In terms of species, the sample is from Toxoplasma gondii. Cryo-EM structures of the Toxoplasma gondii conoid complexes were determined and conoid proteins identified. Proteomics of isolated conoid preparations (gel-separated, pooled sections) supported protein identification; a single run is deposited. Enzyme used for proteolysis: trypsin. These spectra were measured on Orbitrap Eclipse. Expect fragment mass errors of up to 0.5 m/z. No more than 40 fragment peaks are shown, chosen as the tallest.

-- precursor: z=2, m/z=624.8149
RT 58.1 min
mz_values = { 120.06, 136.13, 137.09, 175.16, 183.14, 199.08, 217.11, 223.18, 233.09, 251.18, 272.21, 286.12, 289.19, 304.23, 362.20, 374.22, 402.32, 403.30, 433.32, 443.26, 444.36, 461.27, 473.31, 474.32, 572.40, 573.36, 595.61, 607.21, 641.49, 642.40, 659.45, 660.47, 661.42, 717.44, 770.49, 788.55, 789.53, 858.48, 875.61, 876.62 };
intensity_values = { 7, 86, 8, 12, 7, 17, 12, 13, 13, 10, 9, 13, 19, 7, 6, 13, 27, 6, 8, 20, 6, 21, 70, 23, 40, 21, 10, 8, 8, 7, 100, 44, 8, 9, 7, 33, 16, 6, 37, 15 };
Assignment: (pyro)-QVYSESVALNR (firm, 99%)
Monoisotopic mass: 1247.6146 Da
Bonds covered: 8 of 10
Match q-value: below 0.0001
From protein: Cytochrome c1, heme protein (TGME49_246540, A0A125YTU2)
Location: 43-53
Taxon: Toxoplasma gondii
Marked peaks: 659.45 (y6), 136.13 (imm(Y)), 473.31 (y4), 660.47 (y6 iso1), 572.40 (y5), 875.61 (y8), 788.55 (y7), 402.32 (y3), 474.32 (y4 iso1), 461.27 (b4), 443.26 (b4-H2O), 289.19 (y2), 789.53 (y7 iso1), 876.62 (y8 iso1), 374.22 (b3), 175.16 (y1), 272.21 (y2-NH3), 433.32 (a4), 641.49 (y6-H2O), 183.14 (a2), 770.49 (y7-H2O), 858.48 (y8-NH3), 403.30 (y3 iso1)